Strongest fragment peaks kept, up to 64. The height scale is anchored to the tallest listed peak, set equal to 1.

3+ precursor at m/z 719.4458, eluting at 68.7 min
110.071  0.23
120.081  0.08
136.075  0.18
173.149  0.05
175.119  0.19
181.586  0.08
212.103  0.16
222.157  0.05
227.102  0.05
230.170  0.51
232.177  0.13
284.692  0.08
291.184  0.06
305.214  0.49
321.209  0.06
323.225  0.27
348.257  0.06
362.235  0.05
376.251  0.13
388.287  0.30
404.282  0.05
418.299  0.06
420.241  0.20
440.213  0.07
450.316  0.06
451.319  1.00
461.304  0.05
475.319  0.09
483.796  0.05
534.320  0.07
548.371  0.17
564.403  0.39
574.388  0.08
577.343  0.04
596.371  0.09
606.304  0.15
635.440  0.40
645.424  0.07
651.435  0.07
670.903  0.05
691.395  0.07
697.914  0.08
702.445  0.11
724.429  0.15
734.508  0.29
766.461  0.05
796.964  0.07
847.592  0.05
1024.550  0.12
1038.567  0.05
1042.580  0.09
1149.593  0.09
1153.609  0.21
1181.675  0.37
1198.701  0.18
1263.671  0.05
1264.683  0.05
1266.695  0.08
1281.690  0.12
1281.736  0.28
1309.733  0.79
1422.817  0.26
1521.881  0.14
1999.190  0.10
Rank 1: [TMTpro]-DK[TMTpro]NTNQIVAIK[TMTpro], 0.99
Modified residues: a TMTpro tag on the N-terminus, a TMTpro tag on K2 and a TMTpro tag on K11
Chemical formula: C77[13C]21H169N19[15N]6O27
Error: +0.4 ppm
Explained intensity: 47%
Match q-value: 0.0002
Species: Mus musculus
Explained peaks:
110.071  0.23 <?>
120.081  0.08 <?>
136.075  0.18 <?>
173.149  0.05 <?>
175.119  0.19 <?>
181.586  0.08 <?>
212.103  0.16 <?>
222.157  0.05 <?>
227.102  0.05 <?>
230.170  0.51 <?>
232.177  0.13 <?>
284.692  0.08 <?>
291.184  0.06 <?>
305.214  0.49 <tag ion>
321.209  0.06 <?>
323.225  0.27 <?>
348.257  0.06 <?>
362.235  0.05 <?>
376.251  0.13 <?>
388.287  0.30 <?>
404.282  0.05 <?>
418.299  0.06 <?>
420.241  0.20 <b1>
440.213  0.07 <?>
450.316  0.06 <?>
451.319  1.00 <y1>
461.304  0.05 <?>
475.319  0.09 <?>
483.796  0.05 <b3(2+)>
534.320  0.07 <b4(2+)>
548.371  0.17 <?>
564.403  0.39 <y2>
574.388  0.08 <?>
577.343  0.04 <?>
596.371  0.09 <?>
606.304  0.15 <?>
635.440  0.40 <y3>
645.424  0.07 <?>
651.435  0.07 <?>
670.903  0.05 <?>
691.395  0.07 <?>
697.914  0.08 <?>
702.445  0.11 <?>
724.429  0.15 <?>
734.508  0.29 <y4>
766.461  0.05 <?>
796.964  0.07 <b9(2+)>
847.592  0.05 <y5>
1024.550  0.12 <?>
1038.567  0.05 <?>
1042.580  0.09 <?>
1149.593  0.09 <?>
1153.609  0.21 <?>
1181.675  0.37 <b5>
1198.701  0.18 <?>
1263.671  0.05 <?>
1264.683  0.05 <?>
1266.695  0.08 <?>
1281.690  0.12 <?>
1281.736  0.28 <a6>
1309.733  0.79 <b6>
1422.817  0.26 <b7>
1521.881  0.14 <b8>
1999.190  0.10 <?>

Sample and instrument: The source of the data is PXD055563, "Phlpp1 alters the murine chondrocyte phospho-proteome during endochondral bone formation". Derived from Mus musculus. Experimental condition: material: chondrocytes; extract: total protein (unenriched); fraction: 01. The sample was digested using trypsin. Instrument: Orbitrap Fusion Lumos.